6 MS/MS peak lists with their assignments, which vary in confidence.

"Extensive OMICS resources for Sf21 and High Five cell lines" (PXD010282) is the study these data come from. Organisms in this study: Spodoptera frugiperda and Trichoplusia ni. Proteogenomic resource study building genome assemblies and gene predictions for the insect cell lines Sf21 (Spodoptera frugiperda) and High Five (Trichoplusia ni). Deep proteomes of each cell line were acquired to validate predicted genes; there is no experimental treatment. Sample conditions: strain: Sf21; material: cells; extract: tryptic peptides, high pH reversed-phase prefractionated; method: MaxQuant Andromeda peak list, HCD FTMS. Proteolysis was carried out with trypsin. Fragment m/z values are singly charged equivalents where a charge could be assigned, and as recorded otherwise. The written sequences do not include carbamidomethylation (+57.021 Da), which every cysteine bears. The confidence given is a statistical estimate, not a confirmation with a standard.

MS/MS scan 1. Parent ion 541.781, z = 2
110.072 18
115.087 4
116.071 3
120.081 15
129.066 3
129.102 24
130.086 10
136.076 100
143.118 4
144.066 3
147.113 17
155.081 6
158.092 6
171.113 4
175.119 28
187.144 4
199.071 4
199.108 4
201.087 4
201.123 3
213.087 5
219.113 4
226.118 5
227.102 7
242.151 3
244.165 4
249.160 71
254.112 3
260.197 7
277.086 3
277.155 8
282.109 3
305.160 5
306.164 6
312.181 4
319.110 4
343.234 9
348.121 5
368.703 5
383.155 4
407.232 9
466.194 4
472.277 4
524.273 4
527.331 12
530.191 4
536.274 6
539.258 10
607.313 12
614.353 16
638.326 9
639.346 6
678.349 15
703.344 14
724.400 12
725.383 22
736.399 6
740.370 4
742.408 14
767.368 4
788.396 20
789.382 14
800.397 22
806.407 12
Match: unidentified

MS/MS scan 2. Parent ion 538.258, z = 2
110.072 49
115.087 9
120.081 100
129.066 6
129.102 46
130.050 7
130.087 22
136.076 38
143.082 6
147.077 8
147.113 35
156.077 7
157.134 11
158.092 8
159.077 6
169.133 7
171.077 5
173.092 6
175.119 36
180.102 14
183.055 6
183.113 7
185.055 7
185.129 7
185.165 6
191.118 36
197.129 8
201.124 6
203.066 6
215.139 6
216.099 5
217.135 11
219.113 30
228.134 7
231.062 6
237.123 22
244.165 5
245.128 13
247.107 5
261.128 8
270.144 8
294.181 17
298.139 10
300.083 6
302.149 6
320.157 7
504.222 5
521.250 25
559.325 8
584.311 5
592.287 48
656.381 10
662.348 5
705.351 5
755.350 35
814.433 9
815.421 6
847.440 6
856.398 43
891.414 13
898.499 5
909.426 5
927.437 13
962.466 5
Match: unassigned

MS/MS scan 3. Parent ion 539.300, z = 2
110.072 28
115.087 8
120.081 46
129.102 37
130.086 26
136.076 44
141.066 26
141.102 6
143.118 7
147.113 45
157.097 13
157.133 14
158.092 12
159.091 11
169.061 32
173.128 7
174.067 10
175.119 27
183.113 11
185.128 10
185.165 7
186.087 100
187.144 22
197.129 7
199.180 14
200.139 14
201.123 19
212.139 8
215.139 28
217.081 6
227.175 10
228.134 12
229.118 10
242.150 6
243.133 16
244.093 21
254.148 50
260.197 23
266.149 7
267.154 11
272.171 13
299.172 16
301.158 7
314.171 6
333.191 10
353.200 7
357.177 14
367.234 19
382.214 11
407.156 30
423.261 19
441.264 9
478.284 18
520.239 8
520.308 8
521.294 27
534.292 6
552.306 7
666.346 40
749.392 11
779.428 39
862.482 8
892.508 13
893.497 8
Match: ANLLNEYLK
How sure: secure
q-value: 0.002
Order not fixed by the main ion series: A1-N2
Identified fragments: 129.102 y1-H2O, 130.086 y1-NH3, 136.076 imm. Y, 147.113 y1, 158.092 a2, 169.061 b2-NH3, 186.087 b2, 260.197 y2, 299.172 b3, 357.177 internal LNE, 407.156 internal NEY, 423.261 y3, 520.239 internal LNEY, 534.292 y4-H2O, 552.306 y4, 666.346 y5, 779.428 y6, 892.508 y7

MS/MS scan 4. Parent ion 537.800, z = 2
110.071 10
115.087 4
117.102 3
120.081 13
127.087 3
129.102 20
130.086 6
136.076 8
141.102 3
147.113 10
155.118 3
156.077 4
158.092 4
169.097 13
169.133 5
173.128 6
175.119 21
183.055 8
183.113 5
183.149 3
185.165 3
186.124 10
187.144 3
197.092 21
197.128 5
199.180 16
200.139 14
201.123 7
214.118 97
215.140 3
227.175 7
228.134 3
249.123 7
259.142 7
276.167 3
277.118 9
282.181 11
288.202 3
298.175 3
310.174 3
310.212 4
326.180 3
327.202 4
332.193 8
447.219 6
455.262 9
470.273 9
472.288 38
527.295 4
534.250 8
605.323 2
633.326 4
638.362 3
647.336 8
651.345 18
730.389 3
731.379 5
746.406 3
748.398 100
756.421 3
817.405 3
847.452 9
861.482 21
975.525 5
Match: no reliable match

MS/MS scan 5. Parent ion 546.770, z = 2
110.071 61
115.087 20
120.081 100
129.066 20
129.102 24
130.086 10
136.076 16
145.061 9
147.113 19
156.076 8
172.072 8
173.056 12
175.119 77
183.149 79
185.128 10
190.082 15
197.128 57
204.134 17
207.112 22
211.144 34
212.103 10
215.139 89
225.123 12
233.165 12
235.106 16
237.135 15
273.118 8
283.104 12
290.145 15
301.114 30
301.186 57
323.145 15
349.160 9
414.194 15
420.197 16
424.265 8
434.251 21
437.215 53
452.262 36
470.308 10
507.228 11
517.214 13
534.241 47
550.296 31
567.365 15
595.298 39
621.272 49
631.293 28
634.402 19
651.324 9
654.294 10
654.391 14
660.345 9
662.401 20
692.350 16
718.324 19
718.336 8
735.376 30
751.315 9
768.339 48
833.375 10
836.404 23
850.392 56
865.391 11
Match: QDAVEIFDR
How sure: favoured
Identified fragments: 120.081 imm. F, 175.119 y1, 273.118 y2-NH3, 290.145 y2, 414.194 b4, 437.215 y3, 550.296 y4

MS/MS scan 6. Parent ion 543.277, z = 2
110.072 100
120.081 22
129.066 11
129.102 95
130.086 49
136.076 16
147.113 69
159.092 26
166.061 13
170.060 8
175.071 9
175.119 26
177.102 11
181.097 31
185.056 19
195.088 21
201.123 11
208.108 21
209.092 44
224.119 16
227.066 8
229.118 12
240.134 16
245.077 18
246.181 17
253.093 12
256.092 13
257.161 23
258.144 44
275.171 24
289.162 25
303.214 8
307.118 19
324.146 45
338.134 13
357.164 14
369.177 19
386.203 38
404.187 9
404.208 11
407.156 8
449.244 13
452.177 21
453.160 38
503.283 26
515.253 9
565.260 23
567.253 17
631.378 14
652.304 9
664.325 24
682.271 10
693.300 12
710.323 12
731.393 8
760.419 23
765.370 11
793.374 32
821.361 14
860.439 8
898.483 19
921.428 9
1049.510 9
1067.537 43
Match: none found